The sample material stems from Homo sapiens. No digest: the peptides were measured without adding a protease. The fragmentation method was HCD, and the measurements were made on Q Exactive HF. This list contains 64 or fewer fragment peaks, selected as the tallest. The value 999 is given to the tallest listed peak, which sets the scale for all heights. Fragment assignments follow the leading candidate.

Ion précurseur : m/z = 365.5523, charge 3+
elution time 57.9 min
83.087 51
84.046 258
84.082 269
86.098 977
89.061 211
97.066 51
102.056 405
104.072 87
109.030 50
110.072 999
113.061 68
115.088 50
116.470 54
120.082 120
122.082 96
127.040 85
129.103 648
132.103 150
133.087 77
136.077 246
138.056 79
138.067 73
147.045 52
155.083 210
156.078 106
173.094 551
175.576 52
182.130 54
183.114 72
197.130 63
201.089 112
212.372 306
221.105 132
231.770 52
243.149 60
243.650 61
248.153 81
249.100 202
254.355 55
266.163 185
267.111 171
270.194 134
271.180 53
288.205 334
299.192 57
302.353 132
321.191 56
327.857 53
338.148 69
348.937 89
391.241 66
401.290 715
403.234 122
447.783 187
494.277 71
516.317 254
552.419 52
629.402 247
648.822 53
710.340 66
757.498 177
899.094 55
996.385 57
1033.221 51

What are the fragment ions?
132.103 (y1) | 288.205 (y2) | 401.290 (y3) | 516.317 (y4) | 629.402 (y5) | 757.498 (y6) | 447.783 (y7 2+) | 201.089 (b2) | 338.148 (b3) | 270.194 (y2-H2O) | 271.180 (y2-NH3) | 173.094 (a2) | 249.100 (internal EH-H2O) | 266.163 (internal HK) | 267.111 (internal EH) | 494.277 (internal HKID) | 84.046 (E-H2O immonium) | 84.082 (K-NH3 immonium) | 86.098 (L/I immonium) | 102.056 (E immonium) | 110.072 (H immonium)

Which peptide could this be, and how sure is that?
#1 AEHKIDLRL - 99%

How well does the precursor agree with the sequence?
m/z calculated: 365.5487. Resulting error: +9.7 ppm.

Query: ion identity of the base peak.
The peak at m/z 110.072 comes from H immonium, that is, the immonium ion of histidine.

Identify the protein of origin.
Catechol O-methyltransferase domain-containing protein 1 (COMTD1, Q86VU5), residues 152 to 160.